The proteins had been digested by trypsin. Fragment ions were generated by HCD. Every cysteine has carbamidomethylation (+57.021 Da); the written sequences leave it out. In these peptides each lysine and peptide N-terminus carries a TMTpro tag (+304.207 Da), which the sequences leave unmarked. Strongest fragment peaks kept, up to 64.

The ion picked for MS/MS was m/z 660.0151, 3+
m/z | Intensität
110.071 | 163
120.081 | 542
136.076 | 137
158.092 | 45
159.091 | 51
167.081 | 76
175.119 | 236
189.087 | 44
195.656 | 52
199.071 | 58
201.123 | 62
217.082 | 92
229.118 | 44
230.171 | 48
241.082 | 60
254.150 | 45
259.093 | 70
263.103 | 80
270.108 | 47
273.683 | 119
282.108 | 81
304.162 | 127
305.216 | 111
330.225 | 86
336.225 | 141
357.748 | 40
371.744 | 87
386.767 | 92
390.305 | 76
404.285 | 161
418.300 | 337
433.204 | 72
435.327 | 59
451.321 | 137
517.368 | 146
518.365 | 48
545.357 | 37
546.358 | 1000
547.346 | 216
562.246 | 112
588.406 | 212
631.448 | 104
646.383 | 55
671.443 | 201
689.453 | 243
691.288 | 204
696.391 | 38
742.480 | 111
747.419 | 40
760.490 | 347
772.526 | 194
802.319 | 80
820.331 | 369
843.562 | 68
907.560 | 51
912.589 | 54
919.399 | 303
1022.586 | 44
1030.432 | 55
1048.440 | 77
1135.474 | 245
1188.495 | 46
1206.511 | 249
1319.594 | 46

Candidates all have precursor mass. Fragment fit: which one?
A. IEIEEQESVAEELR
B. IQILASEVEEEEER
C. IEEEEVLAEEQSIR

B, that is, IQILASEVEEEEER. Number of matched b and y ions: 3 for A, 15 for B and 3 for C.

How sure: 99%
Interpreted peaks: 158.092: y1-NH3 | 175.119: y1 | 189.087: internal SE-CO | 199.071: internal SE-H2O | 201.123: internal EV-CO | 217.082: internal SE | 229.118: internal EV | 241.082: internal EE-H2O | 259.093: internal EE | 304.162: y2 | 305.216: tag ion | 390.305: a1 | 418.300: b1 | 433.204: y3 | 518.365: a2 | 546.358: b2 | 562.246: y4 | 631.448: a3 | 691.288: y5 | 772.526: b4 | 802.319: y6-H2O | 820.331: y6 | 843.562: b5 | 912.589: b6-H2O | 919.399: y7 | 1030.432: y8-H2O | 1048.440: y8 | 1135.474: y9 | 1188.495: y10-H2O | 1206.511: y10 | 1319.594: y11